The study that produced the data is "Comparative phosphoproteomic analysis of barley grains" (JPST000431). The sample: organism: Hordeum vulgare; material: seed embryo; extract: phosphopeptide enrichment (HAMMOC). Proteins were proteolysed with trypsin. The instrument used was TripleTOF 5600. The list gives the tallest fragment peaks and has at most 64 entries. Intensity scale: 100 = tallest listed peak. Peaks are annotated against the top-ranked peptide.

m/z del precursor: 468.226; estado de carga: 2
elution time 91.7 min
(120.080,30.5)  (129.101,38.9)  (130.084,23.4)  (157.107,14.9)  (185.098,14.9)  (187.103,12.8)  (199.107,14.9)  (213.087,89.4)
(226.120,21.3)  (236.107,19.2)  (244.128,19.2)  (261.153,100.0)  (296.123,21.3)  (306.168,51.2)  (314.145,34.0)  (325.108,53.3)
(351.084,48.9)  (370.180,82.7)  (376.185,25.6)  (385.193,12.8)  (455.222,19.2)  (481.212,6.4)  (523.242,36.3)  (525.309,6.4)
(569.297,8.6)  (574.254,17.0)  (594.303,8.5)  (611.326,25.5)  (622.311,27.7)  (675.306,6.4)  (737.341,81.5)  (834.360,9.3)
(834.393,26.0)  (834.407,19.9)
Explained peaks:
- imm. F, 120.08
- y1-H2O, 129.10
- y1-NH3, 130.08
- b2, 199.11
- y2-NH3, 244.13
- y2, 261.15
- b3-H2O, 296.12
- y3, 376.19
- y4, 523.24
- y5, 622.31
- b6, 675.31
- y6, 737.34
- y7, 834.39
Leading candidate: TPDVFDNK
How sure: 0.99
Also possible: none in contention
Elemental formula: C41H62N10O15
Explained intensity: 44%
Cleavages seen: 6 of 7
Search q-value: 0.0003
Measured neutral mass: 934.437 Da